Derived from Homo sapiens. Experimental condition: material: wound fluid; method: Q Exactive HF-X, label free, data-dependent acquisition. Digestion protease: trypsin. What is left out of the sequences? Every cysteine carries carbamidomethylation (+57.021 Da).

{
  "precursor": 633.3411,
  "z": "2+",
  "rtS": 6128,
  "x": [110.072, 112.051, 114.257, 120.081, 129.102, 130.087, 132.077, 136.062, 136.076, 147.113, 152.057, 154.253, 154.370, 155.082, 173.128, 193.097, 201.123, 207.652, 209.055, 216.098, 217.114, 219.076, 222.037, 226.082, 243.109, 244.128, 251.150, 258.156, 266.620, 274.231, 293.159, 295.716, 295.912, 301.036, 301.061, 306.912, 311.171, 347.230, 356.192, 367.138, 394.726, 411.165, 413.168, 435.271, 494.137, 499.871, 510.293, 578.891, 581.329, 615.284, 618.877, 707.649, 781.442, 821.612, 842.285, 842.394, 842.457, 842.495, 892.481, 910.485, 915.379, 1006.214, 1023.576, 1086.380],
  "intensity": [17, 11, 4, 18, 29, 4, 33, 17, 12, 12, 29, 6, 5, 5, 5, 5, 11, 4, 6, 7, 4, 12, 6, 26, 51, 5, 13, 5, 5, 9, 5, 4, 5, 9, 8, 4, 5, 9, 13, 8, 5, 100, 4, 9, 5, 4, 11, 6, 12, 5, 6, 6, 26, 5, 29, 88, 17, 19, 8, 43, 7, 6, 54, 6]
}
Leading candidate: QNIGITEYSIK [0.65] / QNGIITEYSIK [0.05] / something else [0.30]
These differ by one swap of neighbours.
Fragment matches, taking the likeliest candidate: y9+ (1023.576), b2+ (243.109), y8+ (910.485), y1-H2O+ (129.102), b2-NH3+ (226.082), b3+ (356.192), y1+ (147.113), immonium Y (136.076), y4+ (510.293), y3+ (347.230), y8-H2O+ (892.481), y1-NH3+ (130.087)